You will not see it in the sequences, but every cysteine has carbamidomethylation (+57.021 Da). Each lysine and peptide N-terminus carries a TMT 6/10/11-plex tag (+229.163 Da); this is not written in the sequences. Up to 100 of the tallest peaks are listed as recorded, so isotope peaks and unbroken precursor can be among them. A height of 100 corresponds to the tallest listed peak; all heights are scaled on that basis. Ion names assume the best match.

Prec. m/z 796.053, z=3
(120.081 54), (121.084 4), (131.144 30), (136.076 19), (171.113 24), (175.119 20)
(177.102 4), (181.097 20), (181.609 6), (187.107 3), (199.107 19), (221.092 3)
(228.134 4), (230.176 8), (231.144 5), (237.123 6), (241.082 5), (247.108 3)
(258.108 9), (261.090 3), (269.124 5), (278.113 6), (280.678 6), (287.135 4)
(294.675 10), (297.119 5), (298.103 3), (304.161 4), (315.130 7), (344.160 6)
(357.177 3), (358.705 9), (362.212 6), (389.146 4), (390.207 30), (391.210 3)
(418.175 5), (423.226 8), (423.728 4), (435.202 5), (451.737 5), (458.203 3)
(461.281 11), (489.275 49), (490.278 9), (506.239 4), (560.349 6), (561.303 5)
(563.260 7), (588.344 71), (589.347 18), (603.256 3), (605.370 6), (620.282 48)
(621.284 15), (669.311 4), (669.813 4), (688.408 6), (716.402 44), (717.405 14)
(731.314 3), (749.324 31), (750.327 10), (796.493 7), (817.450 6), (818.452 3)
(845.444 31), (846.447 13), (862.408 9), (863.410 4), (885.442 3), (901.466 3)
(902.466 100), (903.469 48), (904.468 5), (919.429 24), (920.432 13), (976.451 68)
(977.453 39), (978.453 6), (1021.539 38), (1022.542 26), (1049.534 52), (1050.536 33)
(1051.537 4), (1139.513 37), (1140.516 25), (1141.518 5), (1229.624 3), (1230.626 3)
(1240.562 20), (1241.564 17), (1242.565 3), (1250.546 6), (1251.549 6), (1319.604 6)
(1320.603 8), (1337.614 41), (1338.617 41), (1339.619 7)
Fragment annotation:
| m/z | ion |
|---|---|
| 175.119 | y1 +R |
| 304.161 | y2 +E |
| 435.202 | y3 +M |
| 506.239 | y4 +A |
| 563.260 | y5 +G |
| 620.282 | y6 +G |
| 749.324 | y7 +E |
| 862.408 | y8 +L |
| 919.429 | y9 +G |
| 976.451 | y10 +G |
| 1139.513 | y11 +Y |
| 1240.562 | y12 +T |
| 1337.614 | y13 +P |
| 669.311 | y13^2 |
| 716.402 | b4 |
| 845.444 | b5 +E |
| 902.466 | b6 +G |
| 1049.534 | b7 +F |
| 287.135 | y2-NH3 |
| 418.175 | y3-NH3 |
| 603.256 | y6-NH3 |
| 731.314 | y7-H2O |
| 1319.604 | y13-H2O |
| 1229.624 | b9-H2O |
| 1021.539 | a7 |
| 171.113 | int. GL |
| 181.097 | int. PT-H2O |
| 199.107 | int. PT |
| 221.092 | int. YG |
| 228.134 | int. VQ |
| 258.108 | int. QE |
| 261.090 | int. ME |
| 278.113 | int. YGG |
| 297.119 | int. QEG-H2O |
| 315.130 | int. QEG |
| 357.177 | int. VQE |
| 389.146 | int. GAME |
| 120.081 | immonium F |
| 136.076 | immonium Y |
| 131.144 | reporter |
| 121.084 | immonium F iso1 |
| 621.284 | y6 iso1 |
| 669.813 | y13^2 iso1 |
| 717.405 | b4 iso1 |
| 750.327 | y7 iso1 |
| 846.447 | b5 iso1 |
| 863.410 | y8 iso1 |
| 903.469 | b6 iso1 |
| 904.468 | b6 iso2 |
| 920.432 | y9 iso1 |
| 977.453 | y10 iso1 |
| 978.453 | y10 iso2 |
| 1022.542 | a7 iso1 |
| 1050.536 | b7 iso1 |
| 1051.537 | b7 iso2 |
| 1140.516 | y11 iso1 |
| 1141.518 | y11 iso2 |
| 1230.626 | b9-H2O iso1 |
| 1241.564 | y12 iso1 |
| 1242.565 | y12 iso2 |
| 1320.603 | y13-H2O iso1 |
| 1338.617 | y13 iso1 |
| 1339.619 | y13 iso2 |
Candidate peptides:
  CVVQEGFPTYGGLEGGAMER (99%)
Molecular formula: C100[13C]4H161N26[15N]O33S2; Share of listed intensity explained: 77%; Bonds covered: 16 of 19; Protein: Tryptophanase (tnaA, Q8XB34); Taxon: Escherichia coli; Termini: one end was not made by the enzyme

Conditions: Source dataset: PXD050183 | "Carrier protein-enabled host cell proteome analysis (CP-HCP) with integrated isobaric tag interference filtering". The sample was prepared from Escherichia coli. Experimental condition: strain: DH5-alpha; material: cell lysate digest; medium: LB broth. Digestion was done with trypsin. Acquisition: HCD on Orbitrap Fusion.